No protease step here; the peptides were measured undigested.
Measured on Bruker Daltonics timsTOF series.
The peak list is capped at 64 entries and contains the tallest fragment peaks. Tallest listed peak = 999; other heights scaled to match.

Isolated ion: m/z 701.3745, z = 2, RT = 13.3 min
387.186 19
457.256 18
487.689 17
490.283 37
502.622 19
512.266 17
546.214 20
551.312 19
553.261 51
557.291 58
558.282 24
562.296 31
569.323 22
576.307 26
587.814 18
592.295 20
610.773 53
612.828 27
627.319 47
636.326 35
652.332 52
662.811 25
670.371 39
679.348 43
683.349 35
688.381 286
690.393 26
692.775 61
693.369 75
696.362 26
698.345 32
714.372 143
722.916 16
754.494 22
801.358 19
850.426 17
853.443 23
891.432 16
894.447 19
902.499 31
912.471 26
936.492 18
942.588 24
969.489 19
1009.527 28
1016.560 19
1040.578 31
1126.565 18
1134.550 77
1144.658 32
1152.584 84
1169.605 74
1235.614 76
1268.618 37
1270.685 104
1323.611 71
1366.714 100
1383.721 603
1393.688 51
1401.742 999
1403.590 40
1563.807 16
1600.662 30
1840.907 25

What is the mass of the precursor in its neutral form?
1400.734 Da. Working: subtract the proton mass 1.00728 from the m/z, then multiply by 2.

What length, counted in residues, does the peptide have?
12 residues.

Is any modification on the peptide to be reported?
No reportable modification.

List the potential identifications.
{"QEKNTLPTKETI": "very strong, 99%"}

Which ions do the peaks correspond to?
m/z 490.283: y4
m/z 688.381: y6
m/z 902.499: y8
m/z 1016.560: y9
m/z 1144.658: y10
m/z 714.372: b6
m/z 912.471: b8
m/z 1040.578: b9
m/z 1169.605: b10
m/z 670.371: y6-H2O
m/z 696.362: b6-H2O
m/z 894.447: b8-H2O
m/z 512.266: b9-NH3^2
m/z 1152.584: b10-NH3
m/z 576.307: b10-H2O^2
m/z 627.319: b11-NH3^2
m/z 1401.742: prec
m/z 557.291: int(PTKET)

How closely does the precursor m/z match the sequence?
Error -11.9 ppm vs. calculated m/z 701.3828.

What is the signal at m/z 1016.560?
The ion y9 gives the peak at m/z 1016.560; it corresponds to the last 9 residues (NTLPTKETI), charge 1+.

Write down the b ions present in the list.
b6, b8, b9 and b10.